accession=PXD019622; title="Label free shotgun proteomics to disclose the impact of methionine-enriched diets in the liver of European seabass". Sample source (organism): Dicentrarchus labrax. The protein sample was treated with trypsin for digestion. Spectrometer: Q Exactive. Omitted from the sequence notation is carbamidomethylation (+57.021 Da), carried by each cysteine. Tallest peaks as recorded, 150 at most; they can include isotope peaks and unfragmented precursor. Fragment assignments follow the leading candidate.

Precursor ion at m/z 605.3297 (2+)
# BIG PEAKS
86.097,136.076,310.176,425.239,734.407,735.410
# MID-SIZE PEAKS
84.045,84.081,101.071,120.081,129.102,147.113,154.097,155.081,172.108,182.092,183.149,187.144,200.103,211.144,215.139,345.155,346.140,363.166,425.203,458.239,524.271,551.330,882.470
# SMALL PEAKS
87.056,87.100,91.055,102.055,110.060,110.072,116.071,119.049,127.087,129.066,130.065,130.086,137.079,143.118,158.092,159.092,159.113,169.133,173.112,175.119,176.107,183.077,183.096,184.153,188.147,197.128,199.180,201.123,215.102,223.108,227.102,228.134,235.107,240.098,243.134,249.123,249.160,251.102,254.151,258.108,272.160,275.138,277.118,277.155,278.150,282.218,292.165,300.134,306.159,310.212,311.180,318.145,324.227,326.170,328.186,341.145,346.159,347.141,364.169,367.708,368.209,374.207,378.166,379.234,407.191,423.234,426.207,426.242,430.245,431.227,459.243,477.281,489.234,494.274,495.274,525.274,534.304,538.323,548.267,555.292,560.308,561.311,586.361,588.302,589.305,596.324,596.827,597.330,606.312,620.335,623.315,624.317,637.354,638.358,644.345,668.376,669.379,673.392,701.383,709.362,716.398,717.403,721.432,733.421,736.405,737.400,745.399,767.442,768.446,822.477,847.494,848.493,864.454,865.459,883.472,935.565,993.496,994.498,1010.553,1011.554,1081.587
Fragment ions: 147.113 [y1]; 310.176 [y2]; 425.203 [y3]; 524.271 [y4]; 637.354 [y5]; 734.407 [y6]; 367.708 [y6++]; 847.494 [y7]; 1010.553 [y8]; 1081.587 [y9]; 200.103 [b2]; 363.166 [b3]; 129.102 [y1-H2O]; 130.086 [y1-NH3]; 292.165 [y2-H2O]; 407.191 [y3-H2O]; 716.398 [y6-H2O]; 182.092 [b2-H2O]; 183.077 [b2-NH3]; 345.155 [b3-H2O]; 346.140 [b3-NH3]; 458.239 [b4-H2O]; 555.292 [b5-H2O]; 668.376 [b6-H2O]; 767.442 [b7-H2O]; 882.470 [b8-H2O]; 101.071 [a1]; 172.108 [a2]; 596.324 [prec-H2O++]; 183.149 [internal-LP-CO]; 211.144 [internal-LP]; 215.102 [internal-VD]; 235.107 [internal-AY]; 249.160 [internal-YL-CO]; 277.155 [internal-YL]; 310.212 [internal-PLV]; 324.227 [internal-LPL]; 328.186 [internal-LVD]; 374.207 [internal-YLP]; 378.166 [internal-VDY]; 425.239 [internal-PLVD]; 588.302 [internal-PLVDY]; 84.045 [immonium Q-NH3]; 84.081 [immonium K-NH3]; 86.097 [immonium L/I]; 136.076 [immonium Y]; 87.100 [immonium L/I iso1]; 137.079 [immonium Y iso1]; 173.112 [a2 iso1]; 183.096 [b2-H2O iso1]; 184.153 [internal-LP-CO iso1]; 311.180 [y2 iso1]; 346.159 [b3-H2O iso1]; 347.141 [b3-NH3 iso1]; 364.169 [b3 iso1]; 368.209 [y6++ iso1]; 426.207 [y3 iso1]; 426.242 [internal-PLVD iso1]; 459.243 [b4-H2O iso1]; 525.274 [y4 iso1]; 589.305 [internal-PLVDY iso1]; 596.827 [prec-H2O++ iso1]; 597.330 [prec-H2O++ iso2]; 638.358 [y5 iso1]; 669.379 [b6-H2O iso1]; 717.403 [y6-H2O iso1]; 735.410 [y6 iso1]; 848.493 [y7 iso1]; 883.472 [b8-H2O iso1]; 1011.554 [y8 iso1]
Candidate: QAYLPLVDYK
Posterior probability: 99%
Modifications: none | Elemental formula: C58H88N12O16 | Calculated mass: 1208.6441 Da | Error: +0.6 ppm | Cleavages seen: 9 of 9 | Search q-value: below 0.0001